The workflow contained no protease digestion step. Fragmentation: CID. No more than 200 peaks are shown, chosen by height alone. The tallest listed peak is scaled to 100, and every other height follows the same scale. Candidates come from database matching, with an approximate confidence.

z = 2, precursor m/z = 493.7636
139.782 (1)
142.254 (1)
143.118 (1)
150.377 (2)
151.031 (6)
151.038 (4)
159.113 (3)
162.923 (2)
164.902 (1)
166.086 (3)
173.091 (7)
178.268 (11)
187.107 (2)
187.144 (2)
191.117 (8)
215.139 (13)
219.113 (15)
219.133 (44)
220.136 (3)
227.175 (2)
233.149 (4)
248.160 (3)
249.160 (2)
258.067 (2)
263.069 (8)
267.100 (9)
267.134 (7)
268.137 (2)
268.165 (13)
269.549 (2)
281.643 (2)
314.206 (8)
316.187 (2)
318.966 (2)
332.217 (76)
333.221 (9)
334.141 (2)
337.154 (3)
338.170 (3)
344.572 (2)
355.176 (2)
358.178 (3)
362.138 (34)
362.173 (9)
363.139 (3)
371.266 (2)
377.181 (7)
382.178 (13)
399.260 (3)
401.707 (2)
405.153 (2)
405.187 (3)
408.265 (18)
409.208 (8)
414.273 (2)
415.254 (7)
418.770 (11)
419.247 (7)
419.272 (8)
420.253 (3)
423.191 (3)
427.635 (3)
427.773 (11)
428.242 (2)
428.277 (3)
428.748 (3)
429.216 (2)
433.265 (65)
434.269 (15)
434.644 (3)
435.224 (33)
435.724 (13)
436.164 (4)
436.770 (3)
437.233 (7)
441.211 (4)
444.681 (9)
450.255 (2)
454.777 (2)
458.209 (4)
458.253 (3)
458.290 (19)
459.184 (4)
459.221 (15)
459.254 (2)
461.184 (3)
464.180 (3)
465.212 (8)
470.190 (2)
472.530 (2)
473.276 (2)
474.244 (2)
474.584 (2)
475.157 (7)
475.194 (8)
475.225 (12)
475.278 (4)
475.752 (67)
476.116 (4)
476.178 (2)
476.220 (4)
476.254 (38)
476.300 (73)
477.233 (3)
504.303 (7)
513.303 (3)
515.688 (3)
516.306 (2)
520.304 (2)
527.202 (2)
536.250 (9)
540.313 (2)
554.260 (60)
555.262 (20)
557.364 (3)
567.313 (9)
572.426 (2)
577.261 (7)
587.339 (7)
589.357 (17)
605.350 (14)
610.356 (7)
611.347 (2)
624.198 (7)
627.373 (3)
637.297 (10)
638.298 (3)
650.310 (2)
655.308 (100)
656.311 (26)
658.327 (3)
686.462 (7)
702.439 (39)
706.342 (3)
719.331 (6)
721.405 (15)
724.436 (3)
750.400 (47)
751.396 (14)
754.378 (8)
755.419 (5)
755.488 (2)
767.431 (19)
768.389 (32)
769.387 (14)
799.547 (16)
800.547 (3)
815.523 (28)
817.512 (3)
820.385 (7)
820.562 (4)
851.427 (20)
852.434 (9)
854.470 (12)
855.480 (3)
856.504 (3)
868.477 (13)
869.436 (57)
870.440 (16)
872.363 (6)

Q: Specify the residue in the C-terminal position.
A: That is valine (V).

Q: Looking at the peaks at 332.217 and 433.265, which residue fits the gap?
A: It works out to 101.048, which fits threonine (T) (residue mass 101.048).

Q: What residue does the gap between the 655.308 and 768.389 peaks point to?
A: The residue mass of leucine or isoleucine (L/I) is 113.084, which matches the gap of 113.081.

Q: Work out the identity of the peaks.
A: int TL-CO = 187.14 | a2 = 191.12 | int TL = 215.14 | b2 = 219.11 | y2 = 219.13 | y2 isotope = 220.14 | y3-H2O = 314.21 | int TLT = 316.19 | y3 = 332.22 | y3 isotope = 333.22 | b3 = 382.18 | y4-H2O = 415.25 | y4 = 433.27 | y4 isotope = 434.27 | b4-H2O = 465.21 | y5 = 504.30 | b5-H2O = 536.25 | b5 = 554.26 | b5 isotope = 555.26 | y6-H2O = 587.34 | y6 = 605.35 | b6-H2O = 637.30 | b6-H2O isotope = 638.30 | b6 = 655.31 | b6 isotope = 656.31 | y7-H2O = 750.40 | y7-H2O isotope = 751.40 | b7 = 768.39 | b7 isotope = 769.39 | b8-H2O = 851.43 | b8-H2O isotope = 852.43 | b8 = 869.44 | b8 isotope = 870.44

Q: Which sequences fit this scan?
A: {"FAYTATLTV": "99%"}
Another precursor seems to contribute: ATIIDILTK (2+, m/z 494.31): b2 = 173.09 | y2 = 248.16 | b4 = 399.26 | y5 = 589.36 | b6 = 627.37 | y6 = 702.44 | y7 = 815.52